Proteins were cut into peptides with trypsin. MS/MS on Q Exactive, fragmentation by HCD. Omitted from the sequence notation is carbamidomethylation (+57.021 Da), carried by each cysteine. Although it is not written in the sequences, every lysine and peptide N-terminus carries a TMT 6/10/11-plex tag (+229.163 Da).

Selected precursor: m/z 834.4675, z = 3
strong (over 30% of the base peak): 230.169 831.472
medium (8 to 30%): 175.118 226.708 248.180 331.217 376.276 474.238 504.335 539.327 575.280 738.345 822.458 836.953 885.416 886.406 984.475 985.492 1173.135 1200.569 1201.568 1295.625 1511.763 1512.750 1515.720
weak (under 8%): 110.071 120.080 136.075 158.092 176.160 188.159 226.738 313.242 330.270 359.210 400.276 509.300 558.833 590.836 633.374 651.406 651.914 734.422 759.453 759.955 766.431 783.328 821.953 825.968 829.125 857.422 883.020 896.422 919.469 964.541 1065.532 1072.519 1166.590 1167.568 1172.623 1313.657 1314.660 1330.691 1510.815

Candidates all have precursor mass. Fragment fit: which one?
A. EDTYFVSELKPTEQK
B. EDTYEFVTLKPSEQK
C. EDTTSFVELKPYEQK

Choice A, EDTYFVSELKPTEQK.

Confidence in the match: 90%
Fragment annotation: [(120.080, "imm(F)"), (136.075, "imm(Y)"), (230.169, "intact tag"), (331.217, "a1"), (359.210, "b1"), (376.276, "y1"), (474.238, "b2"), (504.335, "y2"), (575.280, "b3"), (633.374, "y3"), (651.406, "y7++"), (651.914, "y7++ 13C"), (734.422, "y4"), (738.345, "b4"), (759.453, "y9++"), (759.955, "y9++ 13C"), (831.472, "y5"), (857.422, "a5"), (885.416, "b5"), (886.406, "b5 13C"), (984.475, "b6"), (985.492, "b6 13C"), (1200.569, "b8"), (1201.568, "b8 13C"), (1295.625, "b9-H2O"), (1313.657, "b9"), (1314.660, "b9 13C")]